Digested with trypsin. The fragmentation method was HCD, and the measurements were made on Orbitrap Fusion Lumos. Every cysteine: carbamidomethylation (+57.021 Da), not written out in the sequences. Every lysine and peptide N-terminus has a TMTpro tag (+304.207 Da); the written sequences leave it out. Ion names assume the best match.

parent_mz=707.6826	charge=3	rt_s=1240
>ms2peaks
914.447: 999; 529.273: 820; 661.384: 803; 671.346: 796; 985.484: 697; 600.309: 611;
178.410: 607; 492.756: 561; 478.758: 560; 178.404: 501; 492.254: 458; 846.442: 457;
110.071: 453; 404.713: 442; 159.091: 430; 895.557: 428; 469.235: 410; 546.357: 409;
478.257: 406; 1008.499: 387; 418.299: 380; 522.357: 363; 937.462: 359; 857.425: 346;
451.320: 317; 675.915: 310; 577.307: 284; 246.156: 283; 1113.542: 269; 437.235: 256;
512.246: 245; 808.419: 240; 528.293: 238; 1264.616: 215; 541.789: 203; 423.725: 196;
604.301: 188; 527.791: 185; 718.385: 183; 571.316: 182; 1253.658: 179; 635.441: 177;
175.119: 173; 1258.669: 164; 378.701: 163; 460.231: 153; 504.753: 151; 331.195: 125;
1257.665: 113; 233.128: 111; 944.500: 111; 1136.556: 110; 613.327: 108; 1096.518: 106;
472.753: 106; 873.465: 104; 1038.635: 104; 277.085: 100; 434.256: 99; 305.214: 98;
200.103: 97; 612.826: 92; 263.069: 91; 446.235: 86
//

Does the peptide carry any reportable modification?
Yes, it is modified: oxidation on M4.

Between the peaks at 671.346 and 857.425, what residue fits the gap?
The separation is 186.079, consistent with tryptophan (W) at residue mass 186.079.

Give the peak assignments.
* 159.091 = imm W
* 175.119 = y1
* 200.103 = int AQ
* 246.156 = y2
* 263.069 = int DM[Oxidation]
* 277.085 = int M[Oxidation]E
* 305.214 = cleaved tag
* 418.299 = b1
* 512.246 = y5-NH3
* 529.273 = y5
* 546.357 = b2
* 600.309 = y6
* 661.384 = b3
* 671.346 = y7
* 808.419 = b4
* 857.425 = y8
* 873.465 = b5-CH4SO
* 914.447 = y9
* 937.462 = b5
* 944.500 = b6-CH4SO
* 985.484 = y10
* 1008.499 = b6
* 1096.518 = y11-NH3
* 1113.542 = y11
* 1136.556 = b7
* 1264.616 = b9

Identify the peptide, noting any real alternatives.
LQDM[Oxidation]EAQAGWAAPGEAR 99%
Likely also present: EHFQHVAAPYIAK [z=3] - y1 451.320, y2 522.357, b2 571.316, y3 635.441, b3 718.385, b4 846.442, y5 895.557